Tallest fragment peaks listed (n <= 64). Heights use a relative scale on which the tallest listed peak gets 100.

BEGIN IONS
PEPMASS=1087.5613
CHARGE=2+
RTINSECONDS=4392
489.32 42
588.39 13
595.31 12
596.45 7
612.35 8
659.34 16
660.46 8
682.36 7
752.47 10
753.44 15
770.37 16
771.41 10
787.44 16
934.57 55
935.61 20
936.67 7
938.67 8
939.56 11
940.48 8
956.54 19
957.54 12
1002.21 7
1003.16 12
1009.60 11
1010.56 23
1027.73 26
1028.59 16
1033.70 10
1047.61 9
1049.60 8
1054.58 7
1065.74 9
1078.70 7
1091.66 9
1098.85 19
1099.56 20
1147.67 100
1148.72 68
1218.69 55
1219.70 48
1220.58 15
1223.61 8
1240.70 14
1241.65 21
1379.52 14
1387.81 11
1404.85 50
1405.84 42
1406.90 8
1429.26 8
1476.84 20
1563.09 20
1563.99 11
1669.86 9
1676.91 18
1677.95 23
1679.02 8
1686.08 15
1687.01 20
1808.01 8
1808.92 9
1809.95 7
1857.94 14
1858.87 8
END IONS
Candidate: IGPVMNSAWAGGVFQAVGDGLK
Match confidence: 99%
Modifications: none
Molecular formula: C98H152N26O28S
Calculated mass: 2173.0990 Da
Precursor mass error: +4.2 ppm
Cleavages seen: 13 of 21
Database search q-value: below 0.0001
Protein: NADH-quinone oxidoreductase subunit H (nuoH, U1FBE8)
Organism: Cutibacterium granulosum
Precursor neutral mass: 2173.108 Da
Stretches of unproven order: I1-V4, S7-A8, G18-D19, G20-K22
Identified fragments:
m/z 489.32: y5
m/z 588.39: y6
m/z 595.31: b6-NH3
m/z 612.35: b6
m/z 659.34: y7
m/z 660.46: y7 iso1
m/z 682.36: b7-NH3
m/z 752.47: b8-H2O
m/z 753.44: b8-NH3
m/z 770.37: b8
m/z 771.41: b8 iso1
m/z 787.44: y8
m/z 934.57: y9
m/z 935.61: y9 iso1
m/z 938.67: b9-H2O
m/z 939.56: b9-NH3
m/z 940.48: b9-NH3 iso1
m/z 956.54: b9
m/z 957.54: b9 iso1
m/z 1009.60: b10-H2O
m/z 1010.56: b10-NH3
m/z 1033.70: y10
m/z 1078.70: precursor-H2O++
m/z 1147.67: y12
m/z 1148.72: y12 iso1
m/z 1218.69: y13
m/z 1219.70: y13 iso1
m/z 1223.61: b13-NH3
m/z 1240.70: b13
m/z 1387.81: b14 or y14-NH3
m/z 1404.85: y14
m/z 1405.84: y14 iso1
m/z 1676.91: y17
m/z 1677.95: y17 iso1
m/z 1808.01: y18
m/z 1808.92: y18 iso1
m/z 1857.94: b19
m/z 1858.87: b19 iso1

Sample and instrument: The sample originates from Cutibacterium granulosum DSM 20700. The peptides come from proteins digested with trypsin. Instrument = Orbitrap Fusion Lumos; fragmentation = CID. Fragment masses are of low resolution, good to about 0.5 m/z.